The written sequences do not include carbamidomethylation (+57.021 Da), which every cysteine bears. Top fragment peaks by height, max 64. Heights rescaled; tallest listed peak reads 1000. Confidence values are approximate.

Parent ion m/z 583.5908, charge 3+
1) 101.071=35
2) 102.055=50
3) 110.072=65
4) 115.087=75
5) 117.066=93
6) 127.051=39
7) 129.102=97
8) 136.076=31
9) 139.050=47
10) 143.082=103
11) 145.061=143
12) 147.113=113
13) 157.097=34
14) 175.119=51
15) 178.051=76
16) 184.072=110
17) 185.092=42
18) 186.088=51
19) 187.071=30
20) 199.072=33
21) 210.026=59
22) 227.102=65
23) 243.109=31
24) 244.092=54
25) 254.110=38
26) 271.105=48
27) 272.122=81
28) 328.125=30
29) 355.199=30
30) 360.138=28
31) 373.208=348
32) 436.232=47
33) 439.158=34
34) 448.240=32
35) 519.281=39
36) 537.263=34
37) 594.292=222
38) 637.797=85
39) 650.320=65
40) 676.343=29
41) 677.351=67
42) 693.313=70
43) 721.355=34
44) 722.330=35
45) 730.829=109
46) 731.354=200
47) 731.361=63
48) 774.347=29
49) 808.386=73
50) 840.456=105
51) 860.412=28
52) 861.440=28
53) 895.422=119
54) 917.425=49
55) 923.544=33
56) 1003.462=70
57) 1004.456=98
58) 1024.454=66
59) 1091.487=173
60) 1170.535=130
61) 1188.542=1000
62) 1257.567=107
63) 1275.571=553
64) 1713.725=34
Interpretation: GSGSGQSPSSGQ[+0.9840]HGTGFGR
How sure: very strong
Elemental formula: C69H105N25O29
Precursor error: -0.2 ppm
Explained intensity: 59%
Source protein: Hornerin (HRNR, Q86YZ3)
Position in protein: 430-448
Observed mass: 1747.751 Da
Order not fixed by the main ion series: G1-S2, G5-Q6, G14-T15, G16-G18
Labelled peaks:
1) 101.071=35 <imm Q>
2) 102.055=50 <?>
3) 110.072=65 <imm H>
4) 115.087=75 <?>
5) 117.066=93 <a2>
6) 127.051=39 <b2-H2O>
7) 129.102=97 <?>
8) 136.076=31 <?>
9) 139.050=47 <?>
10) 143.082=103 <?>
11) 145.061=143 <b2>
12) 147.113=113 <?>
13) 157.097=34 <internal SP-CO>
14) 175.119=51 <y1>
15) 178.051=76 <?>
16) 184.072=110 <b3-H2O>
17) 185.092=42 <internal SP>
18) 186.088=51 <internal GQ>
19) 187.071=30 <internal GQ[+0.9840]>
20) 199.072=33 <?>
21) 210.026=59 <?>
22) 227.102=65 <?>
23) 243.109=31 <?>
24) 244.092=54 <?>
25) 254.110=38 <?>
26) 271.105=48 <b4-H2O>
27) 272.122=81 <internal SPS>
28) 328.125=30 <b5-H2O>
29) 355.199=30 <?>
30) 360.138=28 <?>
31) 373.208=348 <?>
32) 436.232=47 <y4>
33) 439.158=34 <?>
34) 448.240=32 <?>
35) 519.281=39 <?>
36) 537.263=34 <?>
37) 594.292=222 <y6>
38) 637.797=85 <?>
39) 650.320=65 <?>
40) 676.343=29 <?>
41) 677.351=67 <?>
42) 693.313=70 <y14-H2O(2+)>
43) 721.355=34 <?>
44) 722.330=35 <?>
45) 730.829=109 <y15(2+)>
46) 731.354=200 <?>
47) 731.361=63 <y7>
48) 774.347=29 <y16(2+)>
49) 808.386=73 <?>
50) 840.456=105 <?>
51) 860.412=28 <y8>
52) 861.440=28 <?>
53) 895.422=119 <?>
54) 917.425=49 <y9>
55) 923.544=33 <?>
56) 1003.462=70 <?>
57) 1004.456=98 <y10>
58) 1024.454=66 <?>
59) 1091.487=173 <y11>
60) 1170.535=130 <y12-H2O>
61) 1188.542=1000 <y12>
62) 1257.567=107 <y13-H2O>
63) 1275.571=553 <y13>
64) 1713.725=34 <?>

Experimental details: Sample organism: Mus musculus. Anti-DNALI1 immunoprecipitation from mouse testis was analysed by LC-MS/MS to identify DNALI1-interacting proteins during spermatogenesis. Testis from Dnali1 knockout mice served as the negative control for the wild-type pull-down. Sample details: material: testis; genotype: Dnali1 knockout; treatment: anti-DNALI1 immunoprecipitation; extract: anti-DNALI1 immunoprecipitate; method: Orbitrap Fusion HCD DDA. Digestion protease: trypsin. Fragments with a clear isotope pattern were recalculated as singly charged ions.